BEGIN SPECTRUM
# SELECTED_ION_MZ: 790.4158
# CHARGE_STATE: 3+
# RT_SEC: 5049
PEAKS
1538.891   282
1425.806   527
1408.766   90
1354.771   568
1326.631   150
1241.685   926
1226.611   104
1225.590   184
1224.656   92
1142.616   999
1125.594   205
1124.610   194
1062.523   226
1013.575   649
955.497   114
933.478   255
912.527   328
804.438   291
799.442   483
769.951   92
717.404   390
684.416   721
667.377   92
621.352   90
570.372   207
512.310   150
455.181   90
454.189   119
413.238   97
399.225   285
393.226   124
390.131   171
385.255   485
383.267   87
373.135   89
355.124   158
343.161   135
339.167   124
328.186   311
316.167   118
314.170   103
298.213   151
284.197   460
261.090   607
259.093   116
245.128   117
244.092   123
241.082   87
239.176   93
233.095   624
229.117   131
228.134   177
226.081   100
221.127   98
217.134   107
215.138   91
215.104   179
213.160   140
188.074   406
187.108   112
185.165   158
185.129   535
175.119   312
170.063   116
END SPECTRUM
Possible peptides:
1) MEENLDVLALVETIDNGKPIR (0.99)
Molecular formula: C102H173N27O35S; Bonds covered: 14 of 20; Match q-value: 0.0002; Protein: Aldehyde dehydrogenase (HYPDE_34548, N0BDM3); Observed mass: 2368.226 Da; Order taken from the database: M1-E2, N4-V7, G17-K18, P19-I20
What each peak is:
175.12  y1
385.26  y3
570.37  y5
684.42  y6
799.44  y7
912.53  y8
1013.58  y9
1142.62  y10
1241.69  y11
621.35  y11++
1354.77  y12
1425.81  y13
1538.89  y14
769.95  y14++
261.09  b2
390.13  b3
1124.61  y10-H2O
1125.59  y10-NH3
1224.66  y11-NH3
233.10  a2
185.13  internal LA
185.17  internal VL-CO
187.11  internal DV-CO
213.16  internal VL
215.10  internal DV
215.14  internal TI
226.08  internal EN-H2O
228.13  internal NL
229.12  internal LD
241.08  internal EE-H2O
244.09  internal EN
259.09  internal EE
284.20  internal VLA
298.21  internal LAL
328.19  internal LDV
343.16  internal NLD
355.12  internal EEN-H2O
373.14  internal EEN
399.23  internal DVLA
413.24  internal ALVE

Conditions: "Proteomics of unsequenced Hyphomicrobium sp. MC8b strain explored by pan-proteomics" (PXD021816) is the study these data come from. Sample from Hyphomicrobium sp. MC8b. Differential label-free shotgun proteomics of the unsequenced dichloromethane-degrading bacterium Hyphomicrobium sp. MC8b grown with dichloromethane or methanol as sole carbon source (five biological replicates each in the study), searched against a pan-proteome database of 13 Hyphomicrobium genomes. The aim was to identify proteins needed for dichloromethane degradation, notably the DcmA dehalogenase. Conditions of this sample: strain: MC8b; material: cells; medium: mineral minimal medium; time: exponential phase; genome: PRJEB40967. Proteins were proteolysed with trypsin. The instrument used was Q Exactive HF.